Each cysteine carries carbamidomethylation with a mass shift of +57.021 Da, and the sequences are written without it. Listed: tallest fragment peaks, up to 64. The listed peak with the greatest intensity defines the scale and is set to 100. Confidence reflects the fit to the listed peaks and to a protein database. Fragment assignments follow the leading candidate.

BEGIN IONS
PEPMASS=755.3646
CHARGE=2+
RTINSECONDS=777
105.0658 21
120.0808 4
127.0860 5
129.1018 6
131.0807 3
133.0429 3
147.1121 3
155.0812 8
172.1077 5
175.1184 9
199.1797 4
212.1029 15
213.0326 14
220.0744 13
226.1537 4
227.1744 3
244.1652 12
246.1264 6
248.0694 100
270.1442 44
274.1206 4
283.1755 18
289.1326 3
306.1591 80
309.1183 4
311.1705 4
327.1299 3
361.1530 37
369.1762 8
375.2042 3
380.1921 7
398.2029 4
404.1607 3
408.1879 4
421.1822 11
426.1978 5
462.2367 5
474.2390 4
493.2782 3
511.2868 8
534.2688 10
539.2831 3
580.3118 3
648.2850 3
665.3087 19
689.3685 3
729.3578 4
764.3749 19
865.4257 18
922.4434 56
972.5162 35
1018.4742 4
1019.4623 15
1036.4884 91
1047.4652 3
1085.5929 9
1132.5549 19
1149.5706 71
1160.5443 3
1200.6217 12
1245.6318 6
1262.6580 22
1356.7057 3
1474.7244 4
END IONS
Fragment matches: 175.1184 y1 +R, 306.1591 y2 +M, 421.1822 y3 +D, 534.2688 y4 +L, 665.3087 y5 +M, 764.3749 y6 +V, 865.4257 y7 +T, 922.4434 y8 +G, 1036.4884 y9 +N, 1149.5706 y10 +L, 1262.6580 y11 +I, 248.0694 b2 +SC, 361.1530 b3 +I, 474.2390 b4 +L, 289.1326 y2-17, 404.1607 y3-17, 648.2850 y5-17, 1018.4742 y9-18, 1019.4623 y9-17, 1132.5549 y10-17, 1245.6318 y11-17, 220.0744 a2, 199.1797 internal IL-28, 227.1744 internal IL, 246.1264 internal CI-28, 274.1206 internal CI, 133.0429 imm. C(cam)
Sequences that fit:
  SCILNGTVMLDMR [confident]
Molecular formula: C61H108N18O20S3 | Matched intensity: 68% | Order taken from the database: S1-C2

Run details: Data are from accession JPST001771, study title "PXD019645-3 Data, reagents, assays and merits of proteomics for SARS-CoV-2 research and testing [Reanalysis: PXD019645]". Cell lysates digested, peptides fractionated into many fractions (possibly stable isotope labelled), analysed by LC-MS/MS on an Orbitrap Fusion Lumos; reanalysed with MaxQuant. Conditions of this sample: material: cells. The sample was digested using trypsin. Measurements were performed with Orbitrap Fusion Lumos as the instrument.